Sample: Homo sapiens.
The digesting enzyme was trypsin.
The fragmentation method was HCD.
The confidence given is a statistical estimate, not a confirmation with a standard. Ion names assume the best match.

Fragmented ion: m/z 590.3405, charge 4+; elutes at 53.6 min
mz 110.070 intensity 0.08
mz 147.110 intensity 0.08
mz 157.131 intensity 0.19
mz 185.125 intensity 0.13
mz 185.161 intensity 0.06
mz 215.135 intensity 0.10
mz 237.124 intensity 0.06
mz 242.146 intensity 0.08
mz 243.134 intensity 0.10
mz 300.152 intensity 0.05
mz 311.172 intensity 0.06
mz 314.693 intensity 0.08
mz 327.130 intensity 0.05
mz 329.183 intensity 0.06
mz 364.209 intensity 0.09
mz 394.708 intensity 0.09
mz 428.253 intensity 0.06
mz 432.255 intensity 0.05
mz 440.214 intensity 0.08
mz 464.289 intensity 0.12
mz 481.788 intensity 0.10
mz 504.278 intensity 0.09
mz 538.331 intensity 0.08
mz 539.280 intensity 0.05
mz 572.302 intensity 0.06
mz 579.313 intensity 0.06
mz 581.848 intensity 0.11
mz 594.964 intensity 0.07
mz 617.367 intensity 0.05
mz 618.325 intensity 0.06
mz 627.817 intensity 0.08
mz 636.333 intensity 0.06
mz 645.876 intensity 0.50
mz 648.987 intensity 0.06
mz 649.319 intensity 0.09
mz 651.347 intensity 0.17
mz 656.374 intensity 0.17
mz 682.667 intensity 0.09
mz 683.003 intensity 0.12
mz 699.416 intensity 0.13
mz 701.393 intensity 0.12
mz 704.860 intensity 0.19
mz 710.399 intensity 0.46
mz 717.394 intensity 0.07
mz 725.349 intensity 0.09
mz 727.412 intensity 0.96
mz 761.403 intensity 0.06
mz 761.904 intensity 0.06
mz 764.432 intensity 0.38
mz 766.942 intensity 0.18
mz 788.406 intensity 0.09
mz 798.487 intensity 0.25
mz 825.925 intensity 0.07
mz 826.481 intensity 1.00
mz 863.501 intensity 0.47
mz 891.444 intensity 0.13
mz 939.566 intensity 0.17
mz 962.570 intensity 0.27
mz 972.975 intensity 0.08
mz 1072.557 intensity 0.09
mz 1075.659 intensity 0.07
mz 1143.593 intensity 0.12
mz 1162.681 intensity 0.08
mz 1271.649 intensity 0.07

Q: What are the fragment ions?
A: int(LE) (243.134), int(GASL) (329.183), b7(2+) (364.209), y8(2+) (432.255), y4 (464.289), y9(2+) (481.788), y10(2+) (538.331), y5 (579.313), y11(2+) (581.848), y12(2+) (617.367), y13(2+) (645.876), b6 (656.374), a7 (699.416), y14-H2O(2+) (701.393), y14(2+) (710.399), b7 (727.412), y7 (764.432), y15(2+) (766.942), a8 (798.487), b8 (826.481), y8 (863.501), b9 (939.566), y9 (962.570), y10 (1075.659), y11 (1162.681)

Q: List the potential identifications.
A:
#1 DALRSLAVLEGASLVVGKDGFIK [0.99]
Probably mixed in: LAGATYMEIHQAGGGIHFTVER/4 at m/z 590.30, with y4 (504.278), y5 (651.347), y6 (788.406), y10 (1072.557), y11 (1143.593), y12 (1271.649)